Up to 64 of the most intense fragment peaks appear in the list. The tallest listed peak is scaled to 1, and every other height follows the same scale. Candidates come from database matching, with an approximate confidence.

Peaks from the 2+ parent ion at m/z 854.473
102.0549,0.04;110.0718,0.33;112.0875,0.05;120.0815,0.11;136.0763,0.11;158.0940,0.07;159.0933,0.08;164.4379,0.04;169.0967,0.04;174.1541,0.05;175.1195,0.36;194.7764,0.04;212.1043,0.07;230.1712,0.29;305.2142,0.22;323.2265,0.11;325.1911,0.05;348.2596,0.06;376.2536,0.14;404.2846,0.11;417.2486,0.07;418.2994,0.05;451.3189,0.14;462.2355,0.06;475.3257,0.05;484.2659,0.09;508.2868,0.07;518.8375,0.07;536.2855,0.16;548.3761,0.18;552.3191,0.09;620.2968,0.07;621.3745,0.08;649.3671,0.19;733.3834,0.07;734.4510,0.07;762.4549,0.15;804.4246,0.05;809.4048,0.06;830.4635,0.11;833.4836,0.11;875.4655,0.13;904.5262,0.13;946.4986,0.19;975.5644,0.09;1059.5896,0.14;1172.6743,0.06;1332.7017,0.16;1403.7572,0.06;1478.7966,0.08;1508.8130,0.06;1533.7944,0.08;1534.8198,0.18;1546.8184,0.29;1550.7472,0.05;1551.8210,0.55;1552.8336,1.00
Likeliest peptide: [+304.2071]-AC[+57.0215]LLAAALGTTGER, 0.99
Chemical formula: C66[13C]7H127N19[15N]2O23S; Calculated mass: 1706.9310 Da; Intensity explained: 38%; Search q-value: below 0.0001; Protein match: Kelch repeat and BTB domain-containing protein 11 (Kbtbd11, Q8BNW9); Position in protein: 300-313; Organism: Mus musculus; Observed mass: 1706.931 Da
Peak labels: E immonium = 102.0549, R-NH3 immonium = 112.0875, y1-NH3 = 158.0940, y1 = 175.1195, intact tag = 305.2142, a1 = 348.2596, b1 = 376.2536, y4 = 462.2355, a2 = 508.2868, b2 = 536.2855, y6 = 620.2968, a3 = 621.3745, b3 = 649.3671, y7 = 733.3834, b4 = 762.4549, y8 = 804.4246, b5 = 833.4836, y9 = 875.4655, b6 = 904.5262, y10 = 946.4986, b7 = 975.5644, y11 = 1059.5896, y12 = 1172.6743, y13 = 1332.7017

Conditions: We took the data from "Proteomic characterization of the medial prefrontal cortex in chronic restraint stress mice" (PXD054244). Organism(s): Mus musculus. Experimental condition: material: medial prefrontal cortex. The proteins had been digested by trypsin. Measured on Orbitrap Fusion Lumos.